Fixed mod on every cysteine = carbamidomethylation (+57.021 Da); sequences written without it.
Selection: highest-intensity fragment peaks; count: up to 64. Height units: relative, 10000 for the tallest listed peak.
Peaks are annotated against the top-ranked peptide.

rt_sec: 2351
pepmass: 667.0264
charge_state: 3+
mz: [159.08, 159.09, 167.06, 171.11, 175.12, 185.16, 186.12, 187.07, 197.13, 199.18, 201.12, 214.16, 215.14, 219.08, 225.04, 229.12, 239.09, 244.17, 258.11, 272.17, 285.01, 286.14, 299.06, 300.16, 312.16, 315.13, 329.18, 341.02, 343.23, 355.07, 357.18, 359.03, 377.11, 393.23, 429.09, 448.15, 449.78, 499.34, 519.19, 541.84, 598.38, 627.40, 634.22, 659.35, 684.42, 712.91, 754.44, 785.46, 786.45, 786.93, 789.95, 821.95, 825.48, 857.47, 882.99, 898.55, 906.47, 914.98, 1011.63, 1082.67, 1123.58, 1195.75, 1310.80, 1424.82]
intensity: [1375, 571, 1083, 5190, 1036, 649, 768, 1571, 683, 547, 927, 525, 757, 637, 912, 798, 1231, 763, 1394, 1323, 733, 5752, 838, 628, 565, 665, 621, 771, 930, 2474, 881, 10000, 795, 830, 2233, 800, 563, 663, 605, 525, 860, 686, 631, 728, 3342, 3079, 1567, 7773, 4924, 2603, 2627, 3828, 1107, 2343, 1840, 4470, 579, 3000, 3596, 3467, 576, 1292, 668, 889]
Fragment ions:
159.08	int. TG
171.11	b2
187.07	int. DA
197.13	int. PV
201.12	int. LD-CO
215.14	int. IT
219.08	int. AM(+15.99)
229.12	int. LD
258.11	int. DAA
286.14	b3
300.16	int. LDA
329.18	a4
343.23	y3
357.18	b4
377.11	int. M(+15.99)ND
393.23	y7²⁺
448.15	int. AM(+15.99)ND
449.78	y8²⁺
499.34	y4
541.84	y10²⁺
598.38	y11²⁺
627.40	y5
684.42	y6
712.91	y13²⁺
785.46	y7
789.95	y15-CH4SO²⁺
821.95	y15²⁺
825.48	y16-CH4SO²⁺
857.47	y16²⁺
882.99	y17-CH4SO²⁺
898.55	y8
906.47	y17-NH3²⁺
914.98	y17²⁺
1011.63	y9
1082.67	y10
1195.75	y11
1424.82	y13
Call: GLDAAM(+15.99)NDLALITGQRPVK, probability 99%
Cleavages seen: 13 of 18 | Neutral mass: 1998.057 Da

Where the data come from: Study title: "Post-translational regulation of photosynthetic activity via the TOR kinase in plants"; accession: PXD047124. The material is from Nicotiana benthamiana. Sample conditions: material: leaf; treatment: biotin labelling; time: 30 min; extract: streptavidin enrichment of biotinylated proteins. Proteins were digested with trypsin. These are HCD spectra acquired on Q Exactive.